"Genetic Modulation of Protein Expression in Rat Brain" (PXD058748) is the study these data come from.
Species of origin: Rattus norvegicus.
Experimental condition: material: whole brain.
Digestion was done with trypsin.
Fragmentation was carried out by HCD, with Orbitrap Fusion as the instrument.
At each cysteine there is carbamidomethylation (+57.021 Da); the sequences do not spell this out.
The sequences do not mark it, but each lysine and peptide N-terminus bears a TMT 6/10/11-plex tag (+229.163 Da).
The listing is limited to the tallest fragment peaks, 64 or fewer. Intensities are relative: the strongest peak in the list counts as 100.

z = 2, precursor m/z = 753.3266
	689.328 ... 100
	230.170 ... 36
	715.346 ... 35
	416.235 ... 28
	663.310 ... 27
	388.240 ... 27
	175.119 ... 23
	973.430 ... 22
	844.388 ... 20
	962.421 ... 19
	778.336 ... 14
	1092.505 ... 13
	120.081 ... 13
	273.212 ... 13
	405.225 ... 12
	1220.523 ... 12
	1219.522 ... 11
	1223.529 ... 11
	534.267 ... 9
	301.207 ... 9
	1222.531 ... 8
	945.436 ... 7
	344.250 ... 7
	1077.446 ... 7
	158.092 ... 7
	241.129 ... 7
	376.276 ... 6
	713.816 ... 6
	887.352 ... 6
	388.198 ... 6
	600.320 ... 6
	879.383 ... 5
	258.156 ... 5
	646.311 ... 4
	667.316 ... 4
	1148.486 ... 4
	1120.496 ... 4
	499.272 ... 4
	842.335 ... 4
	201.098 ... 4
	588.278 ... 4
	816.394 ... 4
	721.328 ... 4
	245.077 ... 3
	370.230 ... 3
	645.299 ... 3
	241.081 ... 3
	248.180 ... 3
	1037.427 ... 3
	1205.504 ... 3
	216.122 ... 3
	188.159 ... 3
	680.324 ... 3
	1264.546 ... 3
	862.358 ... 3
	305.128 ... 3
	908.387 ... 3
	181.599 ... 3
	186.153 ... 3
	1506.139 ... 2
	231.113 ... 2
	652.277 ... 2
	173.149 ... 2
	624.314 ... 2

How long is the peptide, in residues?
Length: 10 residues.

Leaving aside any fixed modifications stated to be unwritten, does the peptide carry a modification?
Yes, the peptide carries oxidation on M3 and oxidation on M9.

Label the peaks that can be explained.
175.119 (y1), 842.335 (y6), 301.207 (b1), 416.235 (b2), 908.387 (b6), 1037.427 (b7), 158.092 (y1-NH3), 258.156 (y2-CH4SO), 305.128 (y2-NH3), 405.225 (y3-CH4SO), 534.267 (y4-CH4SO), 663.310 (y5-CH4SO), 778.336 (y6-CH4SO), 879.383 (y7-CH4SO), 499.272 (b3-CH4SO), 600.320 (b4-CH4SO), 646.311 (b4-H2O), 715.346 (b5-CH4SO), 844.388 (b6-CH4SO), 973.430 (b7-CH4SO), 1120.496 (b8-CH4SO), 273.212 (a1), 388.240 (a2), 721.328 (precursor-CH4SO^2+), 120.081 (imm(F)), 230.170 (tag ion)

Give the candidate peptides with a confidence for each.
ADM(ox)TDEEFM(ox)R, high

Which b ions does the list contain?
b1, b2, b6 and b7.

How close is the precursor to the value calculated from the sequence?
The deviation from the calculated m/z of 753.3261 is +0.6 ppm.

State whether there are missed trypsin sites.
No missed sites.

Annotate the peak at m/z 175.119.
That peak, m/z 175.119, is y1: the last residue (R), charge 1+.